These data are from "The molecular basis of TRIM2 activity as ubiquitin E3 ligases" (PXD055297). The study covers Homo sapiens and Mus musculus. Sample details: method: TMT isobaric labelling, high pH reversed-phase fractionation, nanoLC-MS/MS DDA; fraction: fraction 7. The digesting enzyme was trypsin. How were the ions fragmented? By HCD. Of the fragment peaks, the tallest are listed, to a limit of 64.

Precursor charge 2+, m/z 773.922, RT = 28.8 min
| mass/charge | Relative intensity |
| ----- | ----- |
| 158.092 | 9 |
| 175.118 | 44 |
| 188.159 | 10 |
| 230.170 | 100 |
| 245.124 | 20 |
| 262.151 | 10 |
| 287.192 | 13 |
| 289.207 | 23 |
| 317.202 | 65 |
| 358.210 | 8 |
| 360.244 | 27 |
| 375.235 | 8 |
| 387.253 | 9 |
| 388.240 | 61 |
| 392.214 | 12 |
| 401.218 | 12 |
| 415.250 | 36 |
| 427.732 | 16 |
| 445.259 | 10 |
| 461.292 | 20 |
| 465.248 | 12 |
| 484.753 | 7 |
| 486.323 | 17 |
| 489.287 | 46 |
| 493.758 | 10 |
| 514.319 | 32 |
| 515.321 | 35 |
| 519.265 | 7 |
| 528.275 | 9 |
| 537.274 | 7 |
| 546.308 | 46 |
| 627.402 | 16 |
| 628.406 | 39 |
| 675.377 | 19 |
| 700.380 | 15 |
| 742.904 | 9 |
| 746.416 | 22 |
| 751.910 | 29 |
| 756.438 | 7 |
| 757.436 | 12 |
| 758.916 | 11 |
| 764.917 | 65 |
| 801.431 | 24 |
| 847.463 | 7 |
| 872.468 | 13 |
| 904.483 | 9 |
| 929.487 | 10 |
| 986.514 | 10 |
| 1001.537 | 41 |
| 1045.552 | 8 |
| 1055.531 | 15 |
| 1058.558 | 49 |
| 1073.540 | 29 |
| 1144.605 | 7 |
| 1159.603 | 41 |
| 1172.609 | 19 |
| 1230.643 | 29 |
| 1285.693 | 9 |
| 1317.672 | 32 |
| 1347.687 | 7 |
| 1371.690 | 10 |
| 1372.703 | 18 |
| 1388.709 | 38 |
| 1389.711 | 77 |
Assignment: (tmt)-SATGPGTAGGSVISR
Confidence: confident
Mods: a TMT 6/10/11-plex tag on the N-terminus
Calculated monoisotopic mass: 1545.8314 Da
Cleavages seen: 14 of 14
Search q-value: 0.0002
Protein's organism: Mus musculus
Measured neutral mass: 1545.829 Da
Marked peaks: y1-NH3 = 158.092 | y1 = 175.118 | intact tag = 230.170 | y2-NH3 = 245.124 | y2 = 262.151 | a1 = 289.207 | b1 = 317.202 | y3-NH3 = 358.210 | a2 = 360.244 | y3 = 375.235 | b2 = 388.240 | a3 = 461.292 | b3 = 489.287 | b4 = 546.308 | y7 = 675.377 | b6 = 700.380 | y8 = 746.416 | precursor-H2O^2 = 764.917 | b7 = 801.431 | y9 = 847.463 | b8 = 872.468 | y10 = 904.483 | b9 = 929.487 | b10 = 986.514 | y11 = 1001.537 | a11 = 1045.552 | b11-H2O = 1055.531 | y12 = 1058.558 | b11 = 1073.540 | y13 = 1159.603 | b12 = 1172.609 | y14 = 1230.643 | b13 = 1285.693